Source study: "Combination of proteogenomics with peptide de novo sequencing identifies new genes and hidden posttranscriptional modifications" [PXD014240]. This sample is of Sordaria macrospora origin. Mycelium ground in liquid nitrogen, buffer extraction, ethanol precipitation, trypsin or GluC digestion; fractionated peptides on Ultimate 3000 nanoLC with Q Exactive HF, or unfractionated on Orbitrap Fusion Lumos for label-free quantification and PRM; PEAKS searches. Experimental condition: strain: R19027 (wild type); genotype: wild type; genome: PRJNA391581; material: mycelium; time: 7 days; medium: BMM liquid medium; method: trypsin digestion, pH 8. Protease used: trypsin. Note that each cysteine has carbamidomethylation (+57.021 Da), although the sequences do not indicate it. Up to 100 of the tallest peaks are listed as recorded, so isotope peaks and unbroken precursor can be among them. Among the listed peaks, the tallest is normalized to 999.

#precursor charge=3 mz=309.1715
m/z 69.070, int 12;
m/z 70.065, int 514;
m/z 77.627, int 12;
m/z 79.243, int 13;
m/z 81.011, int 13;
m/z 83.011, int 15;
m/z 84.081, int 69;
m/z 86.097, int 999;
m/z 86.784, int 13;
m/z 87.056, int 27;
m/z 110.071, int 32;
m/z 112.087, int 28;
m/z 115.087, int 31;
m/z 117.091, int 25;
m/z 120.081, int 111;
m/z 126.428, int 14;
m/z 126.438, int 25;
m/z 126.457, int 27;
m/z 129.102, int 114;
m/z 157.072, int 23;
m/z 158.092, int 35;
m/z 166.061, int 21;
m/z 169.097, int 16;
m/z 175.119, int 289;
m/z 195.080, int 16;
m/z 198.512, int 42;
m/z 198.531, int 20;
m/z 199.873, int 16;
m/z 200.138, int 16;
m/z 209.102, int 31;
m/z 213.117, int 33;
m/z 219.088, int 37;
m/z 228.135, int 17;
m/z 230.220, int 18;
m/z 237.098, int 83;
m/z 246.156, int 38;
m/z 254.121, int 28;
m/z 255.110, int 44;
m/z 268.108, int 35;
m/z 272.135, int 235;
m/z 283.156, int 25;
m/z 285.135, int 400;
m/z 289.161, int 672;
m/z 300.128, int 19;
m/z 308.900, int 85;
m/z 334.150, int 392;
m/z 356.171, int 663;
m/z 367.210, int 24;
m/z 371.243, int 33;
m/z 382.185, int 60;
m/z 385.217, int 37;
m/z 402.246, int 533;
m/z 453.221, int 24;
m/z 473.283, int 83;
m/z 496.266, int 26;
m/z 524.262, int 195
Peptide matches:
* FHAPALNR | 0.99
Share of listed intensity explained: 77% | Backbone bonds with an ion: 6 of 7 | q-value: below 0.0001 | Order not fixed by the main ion series: F1-H2
Assignments: imm. P 70.065 | imm. L/I 86.097 | imm. N 87.056 | imm. H 110.071 | imm. R-17 112.087 | imm. F 120.081 | y1-17 158.092 | int. AP 169.097 | y1 175.119 | int. LN-28 200.138 | int. HA 209.102 | int. LN 228.135 | y2-17 272.135 | b2 285.135 | y2 289.161 | b3 356.171 | y3-17 385.217 | y3 402.246 | b4 453.221 | y4 473.283 | a5 496.266 | b5 524.262